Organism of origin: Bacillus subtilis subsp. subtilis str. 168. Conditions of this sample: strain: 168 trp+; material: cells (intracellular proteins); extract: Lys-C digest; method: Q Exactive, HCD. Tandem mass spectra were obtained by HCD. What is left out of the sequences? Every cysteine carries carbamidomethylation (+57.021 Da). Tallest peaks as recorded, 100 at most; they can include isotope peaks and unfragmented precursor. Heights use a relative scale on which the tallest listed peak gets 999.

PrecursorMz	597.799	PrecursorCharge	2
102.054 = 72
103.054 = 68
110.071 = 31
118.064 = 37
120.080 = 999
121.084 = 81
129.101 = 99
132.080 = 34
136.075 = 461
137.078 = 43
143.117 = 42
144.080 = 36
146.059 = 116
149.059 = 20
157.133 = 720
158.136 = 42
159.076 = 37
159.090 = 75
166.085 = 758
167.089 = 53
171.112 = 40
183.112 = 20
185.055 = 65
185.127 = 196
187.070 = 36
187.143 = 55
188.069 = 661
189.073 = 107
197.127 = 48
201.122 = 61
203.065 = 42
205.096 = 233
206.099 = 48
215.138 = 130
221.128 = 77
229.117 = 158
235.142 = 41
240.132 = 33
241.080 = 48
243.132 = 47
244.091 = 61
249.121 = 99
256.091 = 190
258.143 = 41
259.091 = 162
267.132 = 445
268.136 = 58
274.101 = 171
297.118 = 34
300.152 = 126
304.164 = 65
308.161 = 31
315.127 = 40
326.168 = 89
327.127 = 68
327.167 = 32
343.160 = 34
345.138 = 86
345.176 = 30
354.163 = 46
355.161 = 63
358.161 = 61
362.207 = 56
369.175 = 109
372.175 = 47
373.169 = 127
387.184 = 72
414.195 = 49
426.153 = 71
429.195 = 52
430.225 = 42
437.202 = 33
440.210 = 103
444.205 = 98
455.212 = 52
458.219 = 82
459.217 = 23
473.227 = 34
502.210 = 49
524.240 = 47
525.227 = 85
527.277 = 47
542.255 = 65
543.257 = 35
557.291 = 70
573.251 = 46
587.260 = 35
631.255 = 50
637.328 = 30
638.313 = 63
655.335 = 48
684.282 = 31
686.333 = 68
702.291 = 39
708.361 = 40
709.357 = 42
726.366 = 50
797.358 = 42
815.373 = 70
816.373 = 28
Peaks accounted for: y1 at 166.085 | y2 at 267.132 | b2 at 185.127 | b3 at 300.152 | b4 at 387.184 | b5 at 458.219 | b6 at 557.291 | b7 at 686.333 | b8 at 815.373 | y2-18 at 249.121 | y3-18 at 362.207 | b4-18 at 369.175 | b5-18 at 440.210 | b8-18 at 797.358 | a2 at 157.133 | a5 at 430.225 | internal-AV-28 at 143.117 | internal-SA at 159.076 | internal-AV at 171.112 | internal-DS-18 at 185.055 | internal-LT-28 at 187.143 | internal-LT-18 at 197.127 | internal-ID-28 at 201.122 | internal-DS at 203.065 | internal-LT at 215.138 | internal-ID at 229.117 | internal-SAV-18 at 240.132 | internal-EE-18 at 241.080 | internal-EL at 243.132 | internal-DSA-18 at 256.091 | internal-SAV at 258.143 | internal-EE at 259.091 | internal-DSA at 274.101 | internal-EEL-18 at 354.163 | internal-VEE at 358.161 | internal-EEL at 372.175 | internal-DSAV at 373.169 | internal-AVEE at 429.195 | E immonium at 102.054 | F immonium at 120.080 | F immonium M+1 at 121.084 | a2 M+1 at 158.136 | y1 M+1 at 167.089 | y2 M+1 at 268.136 | b8 M+1 at 816.373
Best match: AIDSAVEELTF
Confidence in the match: 99%
Modifications: none | Bond coverage: 9 of 10 | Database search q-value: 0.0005 | From protein: Large ribosomal subunit protein uL5 (rplE, P12877) | Location: 49-59 | Taxon: Bacillus subtilis | Neutral mass: 1193.583 Da | Specificity: one end was not made by the enzyme | Residues whose order the peaks leave open: A1-I2